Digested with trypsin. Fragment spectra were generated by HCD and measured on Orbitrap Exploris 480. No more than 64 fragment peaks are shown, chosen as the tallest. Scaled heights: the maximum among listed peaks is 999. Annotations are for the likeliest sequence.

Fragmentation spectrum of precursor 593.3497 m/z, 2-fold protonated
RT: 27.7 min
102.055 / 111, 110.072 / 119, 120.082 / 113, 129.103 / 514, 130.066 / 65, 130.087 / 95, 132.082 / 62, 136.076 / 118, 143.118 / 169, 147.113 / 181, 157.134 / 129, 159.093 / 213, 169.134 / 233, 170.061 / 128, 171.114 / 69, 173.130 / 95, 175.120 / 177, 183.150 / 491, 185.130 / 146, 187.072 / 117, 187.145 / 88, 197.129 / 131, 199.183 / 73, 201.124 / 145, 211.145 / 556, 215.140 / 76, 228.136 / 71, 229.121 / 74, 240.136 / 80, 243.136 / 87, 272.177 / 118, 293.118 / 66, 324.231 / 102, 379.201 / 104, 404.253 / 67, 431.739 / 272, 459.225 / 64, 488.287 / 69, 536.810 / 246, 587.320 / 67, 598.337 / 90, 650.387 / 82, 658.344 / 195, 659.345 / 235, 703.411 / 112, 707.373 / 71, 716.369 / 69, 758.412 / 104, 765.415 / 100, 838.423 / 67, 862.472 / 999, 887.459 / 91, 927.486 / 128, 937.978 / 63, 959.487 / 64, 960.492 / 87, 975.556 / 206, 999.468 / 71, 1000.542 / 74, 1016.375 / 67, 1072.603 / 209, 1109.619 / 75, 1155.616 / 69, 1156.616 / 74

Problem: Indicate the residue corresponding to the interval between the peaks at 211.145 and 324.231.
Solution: For a gap of 113.086, the match is leucine or isoleucine (L/I), with residue mass 113.084.

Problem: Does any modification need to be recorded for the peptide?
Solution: Modifications to report: none.

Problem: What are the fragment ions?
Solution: 147.113 -> y1 +K | 404.253 -> y3 +KE | 650.387 -> y5 +FV | 765.415 -> y6 +D | 862.472 -> y7 +P | 431.739 -> y7²⁺ | 975.556 -> y8 +L | 488.287 -> y8²⁺ | 1072.603 -> y9 +P | 536.810 -> y9²⁺ | 211.145 -> b2 +IP | 324.231 -> b3 +L | 129.103 -> y1-H2O | 130.087 -> y1-NH3 | 183.150 -> a2 | 459.225 -> int. PDFV | 587.320 -> int. PDFVK | 716.369 -> int. PDFVKE | 102.055 -> immonium E | 120.082 -> immonium F

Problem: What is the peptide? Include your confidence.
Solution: IPLPDFVKEK 0.99

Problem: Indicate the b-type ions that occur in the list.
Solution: b2 and b3.

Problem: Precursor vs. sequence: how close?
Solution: The theoretical value, m/z 593.3475, yields a relative error of +3.7 ppm.